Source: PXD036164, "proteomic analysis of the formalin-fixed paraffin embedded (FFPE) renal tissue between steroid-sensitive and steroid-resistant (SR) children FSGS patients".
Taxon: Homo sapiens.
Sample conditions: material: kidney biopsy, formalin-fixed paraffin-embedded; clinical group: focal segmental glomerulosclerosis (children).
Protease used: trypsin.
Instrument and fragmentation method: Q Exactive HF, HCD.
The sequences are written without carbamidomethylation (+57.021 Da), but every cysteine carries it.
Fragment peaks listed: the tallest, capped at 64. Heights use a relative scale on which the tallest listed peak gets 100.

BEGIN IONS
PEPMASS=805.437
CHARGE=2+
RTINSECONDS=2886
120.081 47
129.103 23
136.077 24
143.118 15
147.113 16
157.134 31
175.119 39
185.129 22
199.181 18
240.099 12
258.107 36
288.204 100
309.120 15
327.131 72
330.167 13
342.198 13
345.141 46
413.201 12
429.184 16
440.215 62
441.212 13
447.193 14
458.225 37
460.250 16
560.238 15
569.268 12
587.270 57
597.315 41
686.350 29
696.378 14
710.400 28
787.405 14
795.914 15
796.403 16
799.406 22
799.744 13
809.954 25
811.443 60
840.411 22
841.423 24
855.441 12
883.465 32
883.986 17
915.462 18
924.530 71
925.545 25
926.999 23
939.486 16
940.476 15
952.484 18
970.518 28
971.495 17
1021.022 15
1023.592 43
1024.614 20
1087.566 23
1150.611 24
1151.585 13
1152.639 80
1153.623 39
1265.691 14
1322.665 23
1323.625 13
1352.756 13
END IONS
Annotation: {"175.119": "y1 +R", "288.204": "y2 +I", "460.250": "y4 +GD", "597.315": "y5 +H", "710.400": "y6 +L", "811.443": "y7 +T", "924.530": "y8 +L", "1023.592": "y9 +V", "1152.639": "y10 +E", "1352.756": "y12 +SI", "258.107": "b2 +(+27.99)-TQ", "345.141": "b3 +S", "458.225": "b4 +I", "587.270": "b5 +E", "1150.611": "b10", "1322.665": "b12 +GD", "240.099": "b2-H2O", "327.131": "b3-H2O", "440.215": "b4-H2O", "330.167": "int SIE"}
Call: (+27.99)-TQSIEVLTLHGDIR, 90%
Elemental formula: C69H116N20O24; Calculated monoisotopic mass: 1608.8471 Da; Share of listed intensity explained: 51%; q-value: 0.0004; Protein match: Low-density lipoprotein receptor-related protein 2 (LRP2, P98164); Location: 1842-1855; Protein's organism: Homo sapiens